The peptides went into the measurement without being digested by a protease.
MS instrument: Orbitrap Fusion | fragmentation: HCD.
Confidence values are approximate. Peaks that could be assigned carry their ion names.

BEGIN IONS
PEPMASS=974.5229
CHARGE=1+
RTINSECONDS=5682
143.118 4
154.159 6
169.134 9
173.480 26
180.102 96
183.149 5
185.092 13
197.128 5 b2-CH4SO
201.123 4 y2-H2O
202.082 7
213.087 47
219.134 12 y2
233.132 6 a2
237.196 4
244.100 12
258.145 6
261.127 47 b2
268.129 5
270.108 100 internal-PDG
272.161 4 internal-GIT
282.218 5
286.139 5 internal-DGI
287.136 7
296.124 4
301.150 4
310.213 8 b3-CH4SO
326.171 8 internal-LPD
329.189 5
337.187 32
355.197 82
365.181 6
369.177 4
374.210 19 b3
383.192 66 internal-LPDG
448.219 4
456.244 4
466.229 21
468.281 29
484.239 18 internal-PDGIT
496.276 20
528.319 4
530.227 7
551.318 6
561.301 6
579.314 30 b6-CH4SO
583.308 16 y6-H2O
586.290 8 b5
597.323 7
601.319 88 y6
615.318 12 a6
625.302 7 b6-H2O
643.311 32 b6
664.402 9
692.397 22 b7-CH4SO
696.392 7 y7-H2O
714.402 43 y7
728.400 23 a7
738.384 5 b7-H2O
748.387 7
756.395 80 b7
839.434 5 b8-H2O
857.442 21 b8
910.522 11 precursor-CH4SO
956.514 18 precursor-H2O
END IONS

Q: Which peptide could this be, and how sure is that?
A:
1. LM(ox)LPDGITV (prob. 99%)

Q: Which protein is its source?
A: A-kinase anchor protein 1, mitochondrial (AKAP1, Q92667), residues 702 to 710.

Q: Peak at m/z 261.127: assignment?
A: You are looking at b2 at m/z 261.127, which corresponds to the first 2 residues (LM), charge 1+.

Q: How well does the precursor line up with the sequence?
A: From the calculated m/z, 974.5227, an error of +0.2 ppm follows.